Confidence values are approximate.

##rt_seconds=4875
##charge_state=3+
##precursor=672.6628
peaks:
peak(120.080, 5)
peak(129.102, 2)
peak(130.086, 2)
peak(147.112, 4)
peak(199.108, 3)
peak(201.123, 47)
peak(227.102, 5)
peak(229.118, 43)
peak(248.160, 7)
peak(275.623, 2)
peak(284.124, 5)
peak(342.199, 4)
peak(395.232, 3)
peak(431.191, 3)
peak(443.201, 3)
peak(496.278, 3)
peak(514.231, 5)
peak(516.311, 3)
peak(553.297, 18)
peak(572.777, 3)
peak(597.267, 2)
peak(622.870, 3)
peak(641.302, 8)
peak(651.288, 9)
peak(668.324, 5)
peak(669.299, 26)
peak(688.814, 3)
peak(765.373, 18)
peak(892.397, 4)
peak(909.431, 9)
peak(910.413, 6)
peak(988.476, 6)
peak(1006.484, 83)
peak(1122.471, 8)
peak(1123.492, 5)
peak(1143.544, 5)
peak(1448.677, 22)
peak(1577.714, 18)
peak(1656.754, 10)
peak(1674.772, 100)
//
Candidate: DLLPEGFTHPGSPN[+0.9840]GTFTK (prob. 0.99)
Mods: deamidation on N14
Chemical formula: C91H134N22O30
Monoisotopic mass: 2014.9636 Da
Precursor mass error: +1.5 ppm
Matched intensity: 89%
Bond coverage: 14 of 18
Precursor neutral mass: 2014.967 Da
Residues the ladder does not order: D1-L2, G6-T8, G11-S12
Annotated peaks:
120.080 → imm F
129.102 → y1-H2O
130.086 → y1-NH3
147.112 → y1
199.108 → int(PE-CO)
201.123 → a2
227.102 → int(PE)
229.118 → b2
248.160 → y2
284.124 → int(PEG)
342.199 → b3
395.232 → y3
431.191 → int(PEGF)
443.201 → int(GFTH)
496.278 → y4
553.297 → y5
668.324 → y6
669.299 → int(PEGFTH)
765.373 → y7
892.397 → y9-NH3
909.431 → y9
988.476 → y10-H2O
1006.484 → y10
1143.544 → y11
1448.677 → y14
1577.714 → y15
1656.754 → y16-H2O
1674.772 → y16

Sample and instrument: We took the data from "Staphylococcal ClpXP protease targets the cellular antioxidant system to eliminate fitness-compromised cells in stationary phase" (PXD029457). The origin of the sample is Staphylococcus aureus. The protease here was trypsin. Mass spectrometer: Orbitrap Fusion Lumos.